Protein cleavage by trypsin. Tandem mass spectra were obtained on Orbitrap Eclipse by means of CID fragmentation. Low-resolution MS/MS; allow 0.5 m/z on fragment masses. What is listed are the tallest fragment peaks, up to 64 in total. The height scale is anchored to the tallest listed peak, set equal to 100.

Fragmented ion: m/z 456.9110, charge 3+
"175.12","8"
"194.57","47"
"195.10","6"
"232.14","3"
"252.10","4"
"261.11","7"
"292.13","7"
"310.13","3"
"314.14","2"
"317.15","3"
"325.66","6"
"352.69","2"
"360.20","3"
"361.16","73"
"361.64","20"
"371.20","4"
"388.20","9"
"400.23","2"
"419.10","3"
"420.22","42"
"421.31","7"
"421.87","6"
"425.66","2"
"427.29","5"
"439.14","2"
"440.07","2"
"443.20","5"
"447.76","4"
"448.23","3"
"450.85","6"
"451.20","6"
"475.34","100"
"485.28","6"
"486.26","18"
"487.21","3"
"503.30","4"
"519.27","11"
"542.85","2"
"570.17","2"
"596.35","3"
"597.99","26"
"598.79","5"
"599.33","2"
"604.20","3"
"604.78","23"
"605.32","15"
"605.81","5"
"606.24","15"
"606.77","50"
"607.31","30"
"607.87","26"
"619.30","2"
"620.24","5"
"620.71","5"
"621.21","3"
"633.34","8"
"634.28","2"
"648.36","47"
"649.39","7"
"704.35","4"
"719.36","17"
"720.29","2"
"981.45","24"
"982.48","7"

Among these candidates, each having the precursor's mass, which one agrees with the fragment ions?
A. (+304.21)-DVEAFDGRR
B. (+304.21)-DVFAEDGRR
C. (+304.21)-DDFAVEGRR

Choice A ((+304.21)-DVEAFDGRR). Matched b and y fragment ions: 15 for A, 12 for B and 7 for C.

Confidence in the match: firm, 99%
Peak labels:
y(1) 175.12
y(3) 388.20
y(3)^2+ 194.57
y(4) 503.30
y(4)^2+ 252.10
y(5)^2+ 325.66
y(6)^2+ 361.16
y(7)^2+ 425.66
y(8)^2+ 475.34
b(1) 420.22
b(2) 519.27
b(3) 648.36
b(4) 719.36
b(4)^2+ 360.20
b(6) 981.45
b(8)^2+ 597.99
y(2)-NH3 314.14
y(3)-NH3 371.20
y(4)-NH3 486.26
y(5)-NH3 633.34
y(6)-NH3 704.35
a(3) 620.24
b(1) isotope 421.31
y(4)-NH3 isotope 487.21
y(5)-NH3 isotope 634.28
b(3) isotope 649.39
b(4) isotope 720.29
b(6) isotope 982.48